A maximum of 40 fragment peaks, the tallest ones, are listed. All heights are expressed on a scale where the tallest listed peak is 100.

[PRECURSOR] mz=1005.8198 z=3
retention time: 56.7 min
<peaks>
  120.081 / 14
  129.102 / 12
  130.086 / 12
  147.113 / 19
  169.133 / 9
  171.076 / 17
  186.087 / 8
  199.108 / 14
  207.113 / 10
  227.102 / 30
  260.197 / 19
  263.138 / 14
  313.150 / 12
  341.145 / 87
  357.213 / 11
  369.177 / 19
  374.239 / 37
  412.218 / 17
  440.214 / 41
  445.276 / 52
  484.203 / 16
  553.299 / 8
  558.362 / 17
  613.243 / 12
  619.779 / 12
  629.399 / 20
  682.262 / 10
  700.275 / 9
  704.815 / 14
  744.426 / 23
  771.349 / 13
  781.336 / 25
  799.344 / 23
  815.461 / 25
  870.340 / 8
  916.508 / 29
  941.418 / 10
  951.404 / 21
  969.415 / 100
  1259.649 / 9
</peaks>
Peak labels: 341.15 [internal PEN]; 445.28 [y4]; 440.21 [internal VPEN]; 374.24 [y3]; 916.51 [y9]; 815.46 [y8]; 744.43 [y7]; 629.40 [y6]; 260.20 [y2]; 369.18 [internal PVGD]; 147.11 [y1]; 558.36 [y5]; 484.20 [internal PVGDD]; 120.08 [imm(F)]; 130.09 [y1-NH3]; 129.10 [y1-H2O]; 613.24 [internal PVGDDE]; 357.21 [y3-NH3]; 1259.65 [y12]; 553.30 [internal PENVL]
Candidates:
- (+42.01)-EPVGDDESVPENVLSFDDLTADALANLK (prob. 90%)
Modifications: acetylation on the N-terminus | Formula: C130H203N31O51 | Precursor mass error: +4.4 ppm | Explained intensity: 56% | Organism: Homo sapiens | Stretches of unproven order: E1-F16, D17-L19

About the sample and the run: Species of origin: Homo sapiens. Proteolysis was carried out with trypsin. Which fragmentation method? HCD.